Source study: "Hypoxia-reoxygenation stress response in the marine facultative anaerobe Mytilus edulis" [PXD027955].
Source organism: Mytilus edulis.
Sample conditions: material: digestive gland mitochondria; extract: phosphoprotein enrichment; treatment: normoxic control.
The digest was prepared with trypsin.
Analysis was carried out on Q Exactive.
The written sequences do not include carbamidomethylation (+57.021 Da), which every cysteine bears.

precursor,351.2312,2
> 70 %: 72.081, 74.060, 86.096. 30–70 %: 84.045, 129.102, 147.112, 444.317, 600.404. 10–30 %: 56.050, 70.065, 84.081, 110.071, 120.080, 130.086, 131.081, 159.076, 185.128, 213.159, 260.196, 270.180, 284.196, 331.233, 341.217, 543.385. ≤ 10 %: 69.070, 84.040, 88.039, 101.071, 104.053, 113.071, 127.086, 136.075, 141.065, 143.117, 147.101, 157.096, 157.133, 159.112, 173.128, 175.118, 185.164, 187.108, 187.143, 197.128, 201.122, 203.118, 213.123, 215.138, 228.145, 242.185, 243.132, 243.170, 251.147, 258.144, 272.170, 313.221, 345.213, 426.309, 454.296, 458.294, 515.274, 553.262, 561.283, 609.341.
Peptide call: TGVLALK
Probability correct: 99%
Elemental formula: C32H60N8O9; Calculated mass: 700.4483 Da; Stretches of unproven order: none
What each peak is:
ion	m/z
imm V	72.08
a1	74.06
imm K-NH3	84.08
imm L/I	86.10
y1-H2O	129.10
y1-NH3	130.09
a2	131.08
b2-H2O	141.07
y1	147.11
internal GV	157.10
internal LA-CO	157.13
b2	159.08
internal LA	185.13
internal VL-CO	185.16
internal VL	213.16
y2-H2O	242.19
y2-NH3	243.17
b3	258.14
y2	260.20
internal GVL	270.18
internal VLA	284.20
y3-H2O	313.22
y3	331.23
internal GVLA	341.22
y4-H2O	426.31
y4	444.32
y5	543.39
y6	600.40